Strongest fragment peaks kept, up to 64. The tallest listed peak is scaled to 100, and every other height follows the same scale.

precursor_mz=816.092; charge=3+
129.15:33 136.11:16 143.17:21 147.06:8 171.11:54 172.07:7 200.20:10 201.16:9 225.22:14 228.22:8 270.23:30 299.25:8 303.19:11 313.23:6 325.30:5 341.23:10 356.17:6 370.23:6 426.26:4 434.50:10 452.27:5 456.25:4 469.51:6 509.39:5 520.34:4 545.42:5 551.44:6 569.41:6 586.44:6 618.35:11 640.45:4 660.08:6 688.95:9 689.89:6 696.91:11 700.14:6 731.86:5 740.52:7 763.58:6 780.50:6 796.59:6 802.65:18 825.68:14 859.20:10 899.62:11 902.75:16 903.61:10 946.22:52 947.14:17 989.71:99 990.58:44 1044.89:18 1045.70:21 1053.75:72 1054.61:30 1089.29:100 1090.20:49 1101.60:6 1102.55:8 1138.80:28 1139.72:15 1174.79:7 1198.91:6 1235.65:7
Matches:
- VAVAQSSSLNLFANRDVELEQR - 0.99
Modifications: none | Elemental formula: C104H172N32O36 | Calculated mass: 2445.2612 Da | Explained intensity: 51% | Bonds covered: 11 of 21 | Protein's organism: Homo sapiens
Fragment ions: 143.17 (a2), 171.11 (b2), 270.23 (b3), 303.19 (y2), 341.23 (b4), 452.27 (b5-NH3), 545.42 (y4), 688.95 (y11++), 802.65 (y13++), 859.20 (y14++), 902.75 (y15++), 946.22 (y16++), 989.71 (y17++), 1053.75 (y18++), 1089.29 (y19++), 1138.80 (y20++)

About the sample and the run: Species: Homo sapiens. The sample: strain: HEK; material: cell lysate; extract: GFP-Trap immunoprecipitation, on-bead trypsin/LysC digest; time: 2 days after transfection. Proteolytic enzyme: trypsin. These are HCD spectra acquired on Orbitrap Fusion. Fragments were measured at unit resolution, so match them within 0.5 m/z.